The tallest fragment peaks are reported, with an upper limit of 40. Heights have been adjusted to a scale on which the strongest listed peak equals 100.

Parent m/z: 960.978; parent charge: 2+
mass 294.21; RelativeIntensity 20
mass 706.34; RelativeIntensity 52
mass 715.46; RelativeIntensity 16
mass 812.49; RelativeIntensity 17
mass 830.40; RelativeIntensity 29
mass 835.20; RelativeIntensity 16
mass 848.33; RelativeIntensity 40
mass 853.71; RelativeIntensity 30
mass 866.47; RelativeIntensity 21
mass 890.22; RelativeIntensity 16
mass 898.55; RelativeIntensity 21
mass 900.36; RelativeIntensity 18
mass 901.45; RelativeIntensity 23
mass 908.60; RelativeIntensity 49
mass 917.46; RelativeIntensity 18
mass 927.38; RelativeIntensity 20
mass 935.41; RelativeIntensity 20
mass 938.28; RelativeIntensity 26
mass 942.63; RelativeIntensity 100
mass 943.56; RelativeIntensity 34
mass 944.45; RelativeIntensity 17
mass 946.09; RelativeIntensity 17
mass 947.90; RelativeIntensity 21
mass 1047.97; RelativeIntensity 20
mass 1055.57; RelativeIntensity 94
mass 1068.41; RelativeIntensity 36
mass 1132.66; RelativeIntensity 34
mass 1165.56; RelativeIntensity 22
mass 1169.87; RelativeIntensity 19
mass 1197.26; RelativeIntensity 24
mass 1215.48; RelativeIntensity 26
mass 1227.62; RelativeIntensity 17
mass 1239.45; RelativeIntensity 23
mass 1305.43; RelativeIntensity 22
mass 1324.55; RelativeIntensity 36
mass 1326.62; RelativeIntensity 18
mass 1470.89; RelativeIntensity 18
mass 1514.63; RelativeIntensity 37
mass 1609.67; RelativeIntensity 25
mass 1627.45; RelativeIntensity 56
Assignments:
* 1055.57 = y9
* 1627.45 = b16
* 706.34 = y6
* 908.60 = y17-H2O^2
* 848.33 = b9-H2O
* 1514.63 = b15
* 1068.41 = b11
* 853.71 = y7
* 1215.48 = b12
* 1609.67 = b16-H2O
* 1239.45 = y11
* 866.47 = b9
* 935.41 = b10-H2O
* 294.21 = y2
* 917.46 = y17^2
* 1326.62 = y12
* 1470.89 = y14
Ranking:
* SYTVGSSALSDFPMAIFK	almost certain
Formula: C88H133N19O27S; Calculated monoisotopic mass: 1919.9339 Da; Backbone bonds with an ion: 9 of 17; Precursor neutral mass: 1919.941 Da; Specificity: one end was not made by the enzyme

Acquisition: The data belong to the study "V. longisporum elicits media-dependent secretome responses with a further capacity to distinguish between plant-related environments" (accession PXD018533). Origin (species): Verticillium longisporum. Experimental condition: strain: Vl43; material: culture supernatant (exoproteome); medium: simulated xylem medium; time: 4 days in test medium after 4 days pre-culture. Protease used: trypsin. Which instrument and fragmentation? LTQ Orbitrap Velos and CID. Fragment masses are of low resolution, good to about 0.5 m/z.